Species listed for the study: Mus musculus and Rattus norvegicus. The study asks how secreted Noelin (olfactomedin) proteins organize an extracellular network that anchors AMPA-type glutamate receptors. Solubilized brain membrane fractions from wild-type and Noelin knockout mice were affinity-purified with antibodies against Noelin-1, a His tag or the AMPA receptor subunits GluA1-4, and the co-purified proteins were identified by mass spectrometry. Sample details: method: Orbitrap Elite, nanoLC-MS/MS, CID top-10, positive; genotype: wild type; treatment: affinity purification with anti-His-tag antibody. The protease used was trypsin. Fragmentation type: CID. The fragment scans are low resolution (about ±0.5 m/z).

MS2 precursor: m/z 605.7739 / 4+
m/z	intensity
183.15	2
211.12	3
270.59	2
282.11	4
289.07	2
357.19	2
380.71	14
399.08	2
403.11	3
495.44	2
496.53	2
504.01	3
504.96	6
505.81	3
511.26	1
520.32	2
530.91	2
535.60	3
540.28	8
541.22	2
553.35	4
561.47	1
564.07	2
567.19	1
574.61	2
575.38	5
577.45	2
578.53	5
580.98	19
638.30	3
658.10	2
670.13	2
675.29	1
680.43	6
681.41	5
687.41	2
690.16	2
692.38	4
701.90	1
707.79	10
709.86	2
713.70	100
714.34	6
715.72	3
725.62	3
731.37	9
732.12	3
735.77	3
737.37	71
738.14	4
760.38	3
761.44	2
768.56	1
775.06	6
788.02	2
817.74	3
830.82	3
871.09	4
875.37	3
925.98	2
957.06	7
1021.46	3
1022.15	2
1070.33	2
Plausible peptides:
1) PLAPEGDNRVWYM(+15.99)DGYHNNR (0.90)
2) PLAPEGDNRVW(+15.99)YMDGYHNNR (0.05)
Modifications: oxidation on M13
Elemental formula: C105H150N32O33S
Bonds covered: 10 of 19
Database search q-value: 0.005
Neutral mass: 2419.066 Da
Residues whose order the peaks leave open: P1-L2, G6-D7, N8-R9, V10-M13, G15-Y16, N18-R20
Labelled peaks (top candidate): 183.15 = a2 | 211.12 = b2 | 282.11 = b3 | 380.71 = y6++ | 403.11 = y3 | 540.28 = y4 | 541.22 = y4 isotope | 580.98 = y13+++ | 680.43 = b7 | 707.79 = y17-H2O+++ | 713.70 = y17+++ | 731.37 = y18-H2O+++ | 735.77 = y11++ | 737.37 = y18+++ | 760.38 = y6 | 761.44 = y6 isotope | 830.82 = b14++ | 871.09 = y13++ | 875.37 = y7 | 957.06 = y15++ | 1021.46 = y16++